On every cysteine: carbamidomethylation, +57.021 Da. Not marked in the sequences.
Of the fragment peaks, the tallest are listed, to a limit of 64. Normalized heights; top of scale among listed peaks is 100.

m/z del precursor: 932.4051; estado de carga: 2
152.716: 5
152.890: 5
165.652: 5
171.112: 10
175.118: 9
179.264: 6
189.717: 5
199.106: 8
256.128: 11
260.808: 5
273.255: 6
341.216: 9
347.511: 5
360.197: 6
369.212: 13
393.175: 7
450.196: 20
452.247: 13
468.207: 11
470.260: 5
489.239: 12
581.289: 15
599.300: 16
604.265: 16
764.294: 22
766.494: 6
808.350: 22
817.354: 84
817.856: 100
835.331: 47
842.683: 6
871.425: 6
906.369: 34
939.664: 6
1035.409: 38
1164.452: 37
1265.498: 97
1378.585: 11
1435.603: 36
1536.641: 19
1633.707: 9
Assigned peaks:
171.112  internal GL
175.118  y1
199.106  internal TP
256.128  internal PTG
360.197  y3
369.212  internal PTGL
468.207  b5-H2O
470.260  internal PTGLT
489.239  y4
581.289  b6-H2O
599.300  b6
604.265  y5
764.294  y6
808.350  y15-H2O++
817.354  y15++
817.856  y15++ M+1
835.331  y7
906.369  y8
1035.409  y9
1164.452  y10
1265.498  y11
1378.585  y12
1435.603  y13
1536.641  y14
1633.707  y15
First choice: ETPTGLTEEAACDEGQR (prob. 0.99)
Calculated monoisotopic mass: 1862.7952 Da
Mass error: +0.2 ppm
Share of listed intensity explained: 86%
Bonds covered: 14 of 16
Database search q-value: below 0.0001
Protein's organism: Homo sapiens
Neutral mass: 1862.796 Da
Residues whose order the peaks leave open: E1-T2, G15-Q16

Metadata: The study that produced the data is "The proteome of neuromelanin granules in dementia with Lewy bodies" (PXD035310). The sample analysed here came from Homo sapiens. The protein sample was treated with trypsin for digestion. MS instrument: Orbitrap Fusion Lumos | fragmentation: HCD.